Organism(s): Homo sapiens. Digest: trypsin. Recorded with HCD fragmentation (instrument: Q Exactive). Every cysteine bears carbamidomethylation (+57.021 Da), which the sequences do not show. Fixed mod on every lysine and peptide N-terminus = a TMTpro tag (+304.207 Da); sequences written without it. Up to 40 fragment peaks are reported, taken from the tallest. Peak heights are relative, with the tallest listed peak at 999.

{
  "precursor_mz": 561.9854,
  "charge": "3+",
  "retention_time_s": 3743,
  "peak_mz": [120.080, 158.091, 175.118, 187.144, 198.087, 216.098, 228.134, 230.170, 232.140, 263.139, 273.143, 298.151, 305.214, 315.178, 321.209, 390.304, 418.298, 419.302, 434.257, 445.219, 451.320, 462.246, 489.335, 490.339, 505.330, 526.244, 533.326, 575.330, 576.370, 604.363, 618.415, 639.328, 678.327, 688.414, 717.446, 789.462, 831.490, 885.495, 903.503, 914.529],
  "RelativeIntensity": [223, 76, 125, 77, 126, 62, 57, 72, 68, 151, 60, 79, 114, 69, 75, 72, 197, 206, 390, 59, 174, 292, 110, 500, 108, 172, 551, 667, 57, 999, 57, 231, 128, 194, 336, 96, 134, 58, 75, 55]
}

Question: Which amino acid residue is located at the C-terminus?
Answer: Arginine, i.e. R.

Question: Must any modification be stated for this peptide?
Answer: Yes, the peptide carries oxidation on M10.

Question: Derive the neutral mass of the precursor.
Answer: The expression (m/z − 1.00728) × 3 evaluates to 1682.934 Da.

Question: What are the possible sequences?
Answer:
#1 EVALNTIIFM[+15.9949]GR [99%]

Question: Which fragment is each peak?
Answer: {"b3+": 604.363, "y5-CH4SO+": 575.330, "b2+": 533.326, "b1+": 434.257, "b4+": 717.446, "y4-CH4SO+": 462.246, "y5+": 639.328, "imm F": 120.080, "y6-CH4SO+": 688.414, "y4+": 526.244, "b5+": 831.490, "internal NT-H2O": 198.087, "y1+": 175.118, "whole tag": 305.214, "a2+": 505.330, "y7-CH4SO+": 789.462, "y1-NH3+": 158.091, "y8-CH4SO+": 903.503, "y3-CH4SO+": 315.178, "y2+": 232.140, "internal NT": 216.098, "internal LN": 228.134, "a3+": 576.370, "b6-H2O+": 914.529}